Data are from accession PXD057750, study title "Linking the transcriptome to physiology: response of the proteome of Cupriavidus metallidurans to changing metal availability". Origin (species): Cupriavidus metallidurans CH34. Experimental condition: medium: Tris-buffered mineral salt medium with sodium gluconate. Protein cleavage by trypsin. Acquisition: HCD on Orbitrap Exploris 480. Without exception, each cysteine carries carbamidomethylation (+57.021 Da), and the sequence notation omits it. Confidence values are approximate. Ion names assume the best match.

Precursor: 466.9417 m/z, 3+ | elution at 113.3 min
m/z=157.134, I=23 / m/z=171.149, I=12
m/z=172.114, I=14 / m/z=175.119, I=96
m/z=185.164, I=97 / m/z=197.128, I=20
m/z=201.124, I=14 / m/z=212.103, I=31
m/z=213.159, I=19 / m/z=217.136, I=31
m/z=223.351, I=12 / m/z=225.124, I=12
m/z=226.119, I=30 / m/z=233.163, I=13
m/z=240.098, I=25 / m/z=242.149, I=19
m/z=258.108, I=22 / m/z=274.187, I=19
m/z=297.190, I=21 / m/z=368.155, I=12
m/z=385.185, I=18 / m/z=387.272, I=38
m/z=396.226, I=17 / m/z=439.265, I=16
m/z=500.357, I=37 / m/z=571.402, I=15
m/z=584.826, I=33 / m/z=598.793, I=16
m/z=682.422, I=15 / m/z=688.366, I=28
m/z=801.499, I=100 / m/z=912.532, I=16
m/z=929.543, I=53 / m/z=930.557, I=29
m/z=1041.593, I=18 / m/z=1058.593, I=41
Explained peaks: 175.119 = y1, 185.164 = a2, 213.159 = b2, 240.098 = internal QE-H2O, 242.149 = internal LQ, 258.108 = internal QE, 274.187 = y2, 387.272 = y3, 396.226 = y10^3, 500.357 = y4, 571.402 = y5, 584.826 = y10-H2O^2, 801.499 = y7, 912.532 = y8-NH3, 929.543 = y8, 1058.593 = y9
Top hit: VLQEQFT[Dehydrated]ALLVR, probability 85%
PTMs: dehydration on T7
Elemental formula: C65H107N17O17
Matched intensity: 62%
Bonds covered: 9 of 11
Protein match: Toluene tolerance family protein (ttg2, Q1LFP2)
Location: 99-110
Species: Cupriavidus metallidurans
Neutral mass: 1397.803 Da